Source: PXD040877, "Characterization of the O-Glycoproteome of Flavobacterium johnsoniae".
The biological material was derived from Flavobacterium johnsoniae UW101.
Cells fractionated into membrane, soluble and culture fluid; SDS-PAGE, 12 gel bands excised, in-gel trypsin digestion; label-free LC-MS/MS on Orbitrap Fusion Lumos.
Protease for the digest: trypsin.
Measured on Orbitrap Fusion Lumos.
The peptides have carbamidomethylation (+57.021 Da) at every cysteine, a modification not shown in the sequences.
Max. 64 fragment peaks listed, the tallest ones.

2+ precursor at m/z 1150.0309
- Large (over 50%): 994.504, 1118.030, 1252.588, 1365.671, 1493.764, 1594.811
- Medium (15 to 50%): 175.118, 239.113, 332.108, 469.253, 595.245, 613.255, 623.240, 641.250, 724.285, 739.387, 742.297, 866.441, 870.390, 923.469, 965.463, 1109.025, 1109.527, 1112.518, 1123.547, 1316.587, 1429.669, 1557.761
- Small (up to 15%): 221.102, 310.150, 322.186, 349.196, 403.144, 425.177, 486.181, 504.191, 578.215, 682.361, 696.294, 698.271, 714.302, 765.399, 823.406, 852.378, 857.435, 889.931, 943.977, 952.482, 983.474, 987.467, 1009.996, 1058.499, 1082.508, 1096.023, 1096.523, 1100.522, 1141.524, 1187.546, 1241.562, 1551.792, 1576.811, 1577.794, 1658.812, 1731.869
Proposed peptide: TDDATHTKLEEAGTM(+15.99)NVFFR
Probability: 99%
Runners-up: none
PTMs: oxidation on M15 | Formula: C98H151N27O35S | Theoretical neutral mass: 2298.0587 Da | Mass error: -5.0 ppm | Explained intensity: 76% | Protein: Branched-chain-amino-acid aminotransferase (Fjoh_4770, A5FAK5) | Species: Flavobacterium johnsoniae | Stretches of unproven order: T1-D3, G13-M15, N16-V17
Identified fragments:
- y1, 175.118
- int. ATH, 310.150
- y2, 322.186
- b3, 332.108
- b4, 403.144
- int. DATH, 425.177
- y3, 469.253
- b5-18, 486.181
- b5, 504.191
- a6, 613.255
- b6-18, 623.240
- b6, 641.250
- y5, 682.361
- a7, 714.302
- b7-18, 724.285
- b7, 742.297
- y6-64, 765.399
- b8-18, 852.378
- b8, 870.390
- y15-17^2, 889.931
- y8-64, 923.469
- b9-18, 965.463
- b9, 983.474
- y8, 987.467
- y9-64, 994.504
- y9, 1058.499
- b10, 1112.518
- precursor-64^2, 1118.030
- y10-64, 1123.547
- precursor-17^2, 1141.524
- y10, 1187.546
- b11, 1241.562
- y11-64, 1252.588
- y11, 1316.587
- y12-64, 1365.671
- y12, 1429.669
- y13-64, 1493.764
- y13, 1557.761
- y14-64, 1594.811
- y14, 1658.812
- y15-64, 1731.869